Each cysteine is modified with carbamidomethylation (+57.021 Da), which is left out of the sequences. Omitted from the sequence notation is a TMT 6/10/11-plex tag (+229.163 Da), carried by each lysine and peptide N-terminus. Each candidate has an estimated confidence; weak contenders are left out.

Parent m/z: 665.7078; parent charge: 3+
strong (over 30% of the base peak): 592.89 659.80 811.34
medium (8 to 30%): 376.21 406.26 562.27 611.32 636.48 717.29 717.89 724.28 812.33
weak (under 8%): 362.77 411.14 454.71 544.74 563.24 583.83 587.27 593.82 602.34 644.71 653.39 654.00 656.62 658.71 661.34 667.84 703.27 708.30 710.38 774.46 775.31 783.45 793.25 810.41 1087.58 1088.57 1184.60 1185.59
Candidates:
* GAGATHSPPTDLVWK: 0.99
Mods: only the fixed ones
Chemical formula: C85[13C]8H145N21[15N]2O25
Precursor error: +1.2 ppm
Share of listed intensity explained: 86%
Specificity: one end was not made by the enzyme
Residues the ladder does not order: G1-T5, P9-D11
Peak identities: {"362.77": "b6++", "376.21": "y1", "406.26": "b7++", "454.71": "b8++", "562.27": "y2", "563.24": "y2 isotope", "583.83": "y8-H2O++", "587.27": "b5", "592.89": "y8++", "602.34": "b11-H2O++", "611.32": "b11++", "636.48": "y9++", "659.80": "p-H2O+++", "661.34": "y3", "667.84": "b12++", "708.30": "b13-H2O++", "717.29": "b13++", "724.28": "b6", "774.46": "y4", "775.31": "y4 isotope", "811.34": "b7", "812.33": "b7 isotope", "1087.58": "y7", "1184.60": "y8", "1185.59": "y8 isotope"}

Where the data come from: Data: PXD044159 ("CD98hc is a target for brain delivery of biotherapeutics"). Taxon: Homo sapiens. The protease used was trypsin. Which instrument and fragmentation? Orbitrap Fusion and CID. Expect fragment mass errors of up to 0.5 m/z.